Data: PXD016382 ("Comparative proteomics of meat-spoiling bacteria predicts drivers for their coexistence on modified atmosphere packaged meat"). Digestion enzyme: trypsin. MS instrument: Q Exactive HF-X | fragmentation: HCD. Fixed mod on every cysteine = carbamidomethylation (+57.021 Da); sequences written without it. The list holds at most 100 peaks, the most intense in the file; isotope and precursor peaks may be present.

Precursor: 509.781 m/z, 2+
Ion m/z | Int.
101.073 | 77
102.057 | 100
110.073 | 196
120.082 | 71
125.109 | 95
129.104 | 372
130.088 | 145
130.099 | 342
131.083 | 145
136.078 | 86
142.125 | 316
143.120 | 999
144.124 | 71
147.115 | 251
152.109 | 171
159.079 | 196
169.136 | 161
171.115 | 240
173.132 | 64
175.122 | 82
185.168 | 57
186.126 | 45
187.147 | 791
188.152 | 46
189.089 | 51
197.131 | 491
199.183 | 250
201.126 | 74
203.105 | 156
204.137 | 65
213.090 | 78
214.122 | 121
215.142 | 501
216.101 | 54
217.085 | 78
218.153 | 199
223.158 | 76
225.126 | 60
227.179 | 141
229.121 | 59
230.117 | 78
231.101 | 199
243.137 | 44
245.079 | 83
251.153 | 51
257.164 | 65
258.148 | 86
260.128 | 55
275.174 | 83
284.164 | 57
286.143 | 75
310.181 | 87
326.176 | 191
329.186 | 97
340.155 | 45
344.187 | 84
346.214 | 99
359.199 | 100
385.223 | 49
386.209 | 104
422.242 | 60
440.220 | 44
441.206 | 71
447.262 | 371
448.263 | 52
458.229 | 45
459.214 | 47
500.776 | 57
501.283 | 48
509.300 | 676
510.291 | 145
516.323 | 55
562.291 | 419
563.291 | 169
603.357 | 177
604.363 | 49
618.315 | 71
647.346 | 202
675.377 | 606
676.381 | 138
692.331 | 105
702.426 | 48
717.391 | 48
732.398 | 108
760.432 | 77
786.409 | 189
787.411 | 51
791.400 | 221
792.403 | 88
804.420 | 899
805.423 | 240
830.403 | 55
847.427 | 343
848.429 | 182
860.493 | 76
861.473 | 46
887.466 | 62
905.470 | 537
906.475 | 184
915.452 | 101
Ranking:
1. LTELDTQAK | 0.99
Modifications: none | Chemical formula: C43H75N11O17 | Calculated monoisotopic mass: 1017.5342 Da | Matched intensity: 51% | Bond coverage: 8 of 8 | Observed mass: 1017.547 Da | Stretches of unproven order: none
Ions assigned:
| m/z | ion |
|---|---|
| 804.420 | y(7) |
| 187.147 | a(2) |
| 675.377 | y(6) |
| 905.470 | y(8) |
| 215.142 | b(2) |
| 197.131 | b(2)-H2O |
| 562.291 | y(5) |
| 129.104 | y(1)-H2O |
| 447.262 | y(4) |
| 147.115 | y(1) |
| 805.423 | y(7)+i |
| 231.101 | int. TE |
| 218.153 | y(2) |
| 326.176 | b(3)-H2O |
| 786.409 | y(7)-H2O |
| 906.475 | y(8)+i |
| 563.291 | y(5)+i |
| 203.105 | int. TE-CO |
| 130.088 | y(1)-NH3 |
| 676.381 | y(6)+i |
| 102.057 | Imm-E |
| 346.214 | y(3) |
| 329.186 | y(3)-NH3 |
| 344.187 | b(3) |
| 213.090 | int. TE-H2O |
| 217.085 | int. DT |
| 230.117 | int. TQ |
| 101.073 | Imm-Q |
| 201.126 | y(2)-NH3 |
| 887.466 | y(8)-H2O |
| 225.126 | int. EL-H2O |
| 229.121 | int. LD |
| 500.776 | parent-H2O^2 |
| 448.263 | y(4)+i |
| 787.411 | y(7)-H2O+i |
| 189.089 | int. DT-CO |
| 459.214 | int. TELD |
| 188.152 | a(2)+i |
| 458.229 | int. LDTQ |
| 243.137 | int. EL |